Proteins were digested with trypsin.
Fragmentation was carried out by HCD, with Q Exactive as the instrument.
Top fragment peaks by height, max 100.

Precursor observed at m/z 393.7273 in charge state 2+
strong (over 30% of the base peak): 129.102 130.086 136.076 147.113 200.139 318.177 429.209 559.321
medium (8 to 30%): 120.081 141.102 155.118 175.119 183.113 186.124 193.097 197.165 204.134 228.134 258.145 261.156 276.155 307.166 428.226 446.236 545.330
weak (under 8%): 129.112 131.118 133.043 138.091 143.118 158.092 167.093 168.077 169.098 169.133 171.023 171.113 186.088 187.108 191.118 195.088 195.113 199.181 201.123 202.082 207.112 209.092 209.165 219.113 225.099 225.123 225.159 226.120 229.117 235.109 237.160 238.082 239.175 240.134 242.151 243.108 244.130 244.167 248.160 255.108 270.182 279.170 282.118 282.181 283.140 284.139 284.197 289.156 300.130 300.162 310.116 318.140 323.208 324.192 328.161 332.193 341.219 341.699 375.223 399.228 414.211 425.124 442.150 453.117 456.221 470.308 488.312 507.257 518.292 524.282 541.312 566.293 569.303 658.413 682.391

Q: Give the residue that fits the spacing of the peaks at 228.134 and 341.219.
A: Here the gap is 113.085, a match for leucine or isoleucine (L/I) with its residue mass of 113.084.

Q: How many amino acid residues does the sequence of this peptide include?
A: It contains 8 residues.

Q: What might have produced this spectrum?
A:
1) NLLQGGGK	0.99

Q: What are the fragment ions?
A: 129.10 y1-H2O | 130.09 y1-NH3 | 147.11 y1 | 186.12 y2-H2O | 187.11 y2-NH3 | 200.14 a2 | 204.13 y2 | 228.13 b2 | 243.11 int QGG | 244.13 y3-NH3 | 261.16 y3 | 300.13 int QGGG | 318.18 y4 | 323.21 b3-H2O | 324.19 b3-NH3 | 341.22 b3 | 429.21 y5-NH3 | 446.24 y5 | 559.32 y6 | 566.29 b6-NH3

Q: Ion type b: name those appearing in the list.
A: b2 and b3.